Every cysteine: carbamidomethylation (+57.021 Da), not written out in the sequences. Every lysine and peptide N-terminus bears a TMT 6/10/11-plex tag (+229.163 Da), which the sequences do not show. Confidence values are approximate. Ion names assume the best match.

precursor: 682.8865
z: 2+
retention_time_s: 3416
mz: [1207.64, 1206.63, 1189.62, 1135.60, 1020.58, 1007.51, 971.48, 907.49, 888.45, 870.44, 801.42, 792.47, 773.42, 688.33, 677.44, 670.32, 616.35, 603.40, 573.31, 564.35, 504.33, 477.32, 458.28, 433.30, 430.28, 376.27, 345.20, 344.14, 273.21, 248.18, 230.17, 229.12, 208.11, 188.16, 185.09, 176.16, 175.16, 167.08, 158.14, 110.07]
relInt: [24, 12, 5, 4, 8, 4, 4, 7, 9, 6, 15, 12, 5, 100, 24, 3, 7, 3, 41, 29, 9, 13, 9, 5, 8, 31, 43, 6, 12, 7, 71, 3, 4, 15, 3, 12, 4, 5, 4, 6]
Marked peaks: int LD = 229.12; tag ion = 230.17; int LDD = 344.14; b1 = 345.20; y1 = 376.27; a2 = 430.28; b2 = 458.28; y2 = 477.32; y3 = 564.35; b3 = 573.31; b4-H2O = 670.32; y4 = 677.44; b4 = 688.33; a5 = 773.42; y5 = 792.47; b5 = 801.42; b6-H2O = 870.44; b6 = 888.45; y6 = 907.49; b7-H2O = 971.48; y7 = 1020.58
Putative peptide: DLDDISTK (0.99)
Chemical formula: C53[13C]8H103N11[15N]2O21
Precursor error: -1.2 ppm
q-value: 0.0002
Protein match: Acidic fibroblast growth factor intracellular-binding protein (FIBP, O43427)
Protein positions: 119-126
Organism: Homo sapiens
Measured neutral mass: 1363.758 Da
Stretches of unproven order: none

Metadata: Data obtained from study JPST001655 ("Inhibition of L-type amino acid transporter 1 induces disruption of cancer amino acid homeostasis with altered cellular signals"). The biological source of the sample is Homo sapiens. Phosphoproteomics of three human biliary tract cancer cell lines treated briefly with the LAT1 inhibitor JPH203 versus untreated controls. Cells were treated for 15 or 30 minutes to find immediate phosphorylation signaling changes. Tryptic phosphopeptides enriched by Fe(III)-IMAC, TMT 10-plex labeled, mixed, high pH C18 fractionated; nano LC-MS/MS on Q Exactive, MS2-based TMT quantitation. The sample: material: biliary tract cancer cells; strain: KKU-213; time: 30 min; extract: Fe(III)-IMAC phosphopeptide enrichment. Digestion of the proteins employed trypsin. Spectra were acquired on Q Exactive.